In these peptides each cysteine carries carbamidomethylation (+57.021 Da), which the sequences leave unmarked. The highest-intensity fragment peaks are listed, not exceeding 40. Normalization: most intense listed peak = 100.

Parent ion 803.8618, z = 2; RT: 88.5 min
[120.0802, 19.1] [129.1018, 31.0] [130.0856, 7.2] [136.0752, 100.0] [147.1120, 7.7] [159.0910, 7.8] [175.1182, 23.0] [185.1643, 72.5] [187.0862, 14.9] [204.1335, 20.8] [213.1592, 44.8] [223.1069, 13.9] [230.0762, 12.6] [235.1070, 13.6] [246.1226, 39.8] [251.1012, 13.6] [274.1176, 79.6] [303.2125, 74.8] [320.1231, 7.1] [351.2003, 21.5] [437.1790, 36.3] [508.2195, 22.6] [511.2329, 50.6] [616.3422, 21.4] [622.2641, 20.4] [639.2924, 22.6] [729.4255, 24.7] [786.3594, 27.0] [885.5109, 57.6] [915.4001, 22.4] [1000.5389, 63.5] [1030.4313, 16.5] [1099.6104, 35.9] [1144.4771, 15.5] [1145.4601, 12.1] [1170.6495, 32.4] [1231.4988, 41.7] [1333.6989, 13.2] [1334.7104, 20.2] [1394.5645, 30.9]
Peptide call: LVYSNDEFQCFGK
P(correct): 0.99
Modifications: only the fixed ones
Chemical formula: C72H103N17O23S
Monoisotopic mass: 1605.7133 Da
Error: -2.7 ppm
Matched intensity: 50%
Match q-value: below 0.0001
Residues whose order the peaks leave open: L1-V2
Fragment ions:
m/z 136.0752: imm Y
m/z 185.1643: a2
m/z 511.2329: y4
m/z 213.1592: b2
m/z 1231.4988: y10
m/z 129.1018: y1-H2O
m/z 1394.5645: y11
m/z 786.3594: y6
m/z 639.2924: y5
m/z 915.4001: y7
m/z 351.2003: y3
m/z 204.1335: y2
m/z 622.2641: y5-NH3
m/z 120.0802: imm F
m/z 1030.4313: y8
m/z 1144.4771: y9
m/z 223.1069: int(YS-CO)
m/z 251.1012: int(YS)
m/z 230.0762: int(ND)
m/z 147.1120: y1
m/z 130.0856: y1-NH3

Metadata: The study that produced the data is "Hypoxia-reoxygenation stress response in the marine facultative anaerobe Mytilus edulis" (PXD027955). Organism of origin: Mytilus edulis. Experimental condition: material: digestive gland mitochondria; extract: phosphoprotein enrichment; treatment: normoxic control. Digest: trypsin. Instrument: Q Exactive.